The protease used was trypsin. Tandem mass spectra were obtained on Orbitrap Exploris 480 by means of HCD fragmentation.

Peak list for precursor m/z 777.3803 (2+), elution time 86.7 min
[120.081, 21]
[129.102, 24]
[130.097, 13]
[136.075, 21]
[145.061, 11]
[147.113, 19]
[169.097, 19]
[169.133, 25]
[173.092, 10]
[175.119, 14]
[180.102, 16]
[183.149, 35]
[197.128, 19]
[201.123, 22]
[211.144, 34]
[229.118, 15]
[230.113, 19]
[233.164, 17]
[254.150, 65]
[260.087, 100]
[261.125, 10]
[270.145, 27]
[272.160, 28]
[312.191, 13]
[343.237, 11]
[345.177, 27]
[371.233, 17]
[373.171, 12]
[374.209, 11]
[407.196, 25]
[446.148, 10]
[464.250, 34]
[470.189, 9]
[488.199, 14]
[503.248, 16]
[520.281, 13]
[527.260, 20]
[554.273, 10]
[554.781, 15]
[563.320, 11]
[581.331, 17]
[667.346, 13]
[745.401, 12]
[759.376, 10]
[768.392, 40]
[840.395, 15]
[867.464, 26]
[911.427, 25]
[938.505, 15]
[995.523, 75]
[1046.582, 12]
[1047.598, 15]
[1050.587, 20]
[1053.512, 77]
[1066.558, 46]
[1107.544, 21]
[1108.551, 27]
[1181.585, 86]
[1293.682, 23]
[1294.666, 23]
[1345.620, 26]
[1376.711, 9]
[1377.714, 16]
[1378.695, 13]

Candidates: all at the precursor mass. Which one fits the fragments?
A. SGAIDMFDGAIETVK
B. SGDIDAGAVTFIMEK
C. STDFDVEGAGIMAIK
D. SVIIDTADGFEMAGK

Choose B, SGDIDAGAVTFIMEK. Looking at matched b and y ions, we get 2 for A, 15 for B, 1 for C and 1 for D.

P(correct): 99%
Peak assignments:
- b3, 260.087
- y11, 1181.585
- y9, 995.523
- y10, 1066.558
- y6, 768.392
- a4, 345.177
- y7, 867.464
- y3, 407.196
- y1-18, 129.102
- y12, 1294.666
- F immonium, 120.081
- y1, 147.113
- y4-17, 503.248
- y8, 938.505
- b5, 488.199
- y5, 667.346
- y4, 520.281
- b4, 373.171
- b2, 145.061
- b5-18, 470.189
Likely co-fragmented peptide: ATVVPATPLTPATPVASGTMPGYK, charge 3, m/z 776.42; its peaks: b2 173.092, b3 272.160, y4 464.250, y8 840.395, y9 911.427, y11 1107.544